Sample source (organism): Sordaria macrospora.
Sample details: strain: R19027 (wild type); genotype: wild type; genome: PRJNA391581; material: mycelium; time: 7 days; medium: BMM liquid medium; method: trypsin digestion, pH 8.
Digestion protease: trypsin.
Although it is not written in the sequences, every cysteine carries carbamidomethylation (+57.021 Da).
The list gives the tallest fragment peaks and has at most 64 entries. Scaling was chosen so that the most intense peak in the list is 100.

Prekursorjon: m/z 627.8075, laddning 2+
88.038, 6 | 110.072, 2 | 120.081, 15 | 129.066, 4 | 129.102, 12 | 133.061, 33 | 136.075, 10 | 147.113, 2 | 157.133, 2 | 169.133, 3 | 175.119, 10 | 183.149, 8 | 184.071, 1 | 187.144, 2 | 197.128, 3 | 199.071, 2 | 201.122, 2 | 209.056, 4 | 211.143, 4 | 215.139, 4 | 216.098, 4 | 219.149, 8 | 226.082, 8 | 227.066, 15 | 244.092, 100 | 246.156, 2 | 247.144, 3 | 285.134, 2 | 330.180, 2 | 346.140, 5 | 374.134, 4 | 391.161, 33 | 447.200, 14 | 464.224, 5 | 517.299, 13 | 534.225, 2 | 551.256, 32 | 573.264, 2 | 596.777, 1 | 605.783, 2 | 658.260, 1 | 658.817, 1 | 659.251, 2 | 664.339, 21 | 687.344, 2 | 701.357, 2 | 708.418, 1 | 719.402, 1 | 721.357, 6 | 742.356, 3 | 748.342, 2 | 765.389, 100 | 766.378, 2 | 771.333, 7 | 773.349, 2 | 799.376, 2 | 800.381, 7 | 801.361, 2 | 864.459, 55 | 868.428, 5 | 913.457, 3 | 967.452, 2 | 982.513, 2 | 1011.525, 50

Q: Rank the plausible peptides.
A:
  DQFVTISW(diox)AR, probability 90%

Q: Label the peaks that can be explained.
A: y1 = 175.119; y2 = 246.156; y3 = 464.224; y4 = 551.256; y5 = 664.339; y6 = 765.389; y7 = 864.459; y8 = 1011.525; b2 = 244.092; b3 = 391.161; y3-NH3 = 447.200; y4-NH3 = 534.225; b2-H2O = 226.082; b2-NH3 = 227.066; b3-NH3 = 374.134; b5-H2O = 573.264; a1 = 88.038; a2 = 216.098; TI-CO internal = 187.144; TI-H2O internal = 197.128; VT internal = 201.122; TI internal = 215.139; FV-CO internal = 219.149; FV internal = 247.144; imm(F) = 120.081

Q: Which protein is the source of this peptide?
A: Argininosuccinate synthase (SMACR_05724, A0A8S9A3T6), residues 314 to 323.

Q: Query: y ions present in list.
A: y1, y2, y3, y4, y5, y6, y7 and y8.

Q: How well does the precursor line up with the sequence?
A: That is an error of -2.9 ppm, since the calculated m/z is 627.8093.